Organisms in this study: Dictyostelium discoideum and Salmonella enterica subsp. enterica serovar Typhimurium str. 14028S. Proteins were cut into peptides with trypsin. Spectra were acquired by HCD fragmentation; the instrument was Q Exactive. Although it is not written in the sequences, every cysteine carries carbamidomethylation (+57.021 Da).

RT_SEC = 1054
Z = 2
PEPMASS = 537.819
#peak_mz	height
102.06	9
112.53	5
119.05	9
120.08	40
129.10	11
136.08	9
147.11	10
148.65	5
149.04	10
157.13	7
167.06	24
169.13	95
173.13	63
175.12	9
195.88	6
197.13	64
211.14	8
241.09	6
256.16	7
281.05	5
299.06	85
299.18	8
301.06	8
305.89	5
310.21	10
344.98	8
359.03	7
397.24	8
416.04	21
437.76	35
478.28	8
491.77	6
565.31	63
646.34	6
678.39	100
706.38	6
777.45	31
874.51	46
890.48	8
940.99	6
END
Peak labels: 120.08: immonium F | 169.13: PV-CO internal | 173.13: a2 | 175.12: y1 | 197.13: PV internal | 211.14: IP internal | 310.21: IPV internal | 397.24: b4 | 437.76: y8++ | 478.28: y4 | 565.31: y5 | 678.39: y6 | 777.45: y7 | 874.51: y8
Match: SIPVLSFVGR (0.99)
Modified residues: none | Elemental formula: C50H83N13O13 | Calculated monoisotopic mass: 1073.6233 Da | Protein: Alpha amylase domain-containing protein (gtr2, Q75JH8) | Precursor neutral mass: 1073.623 Da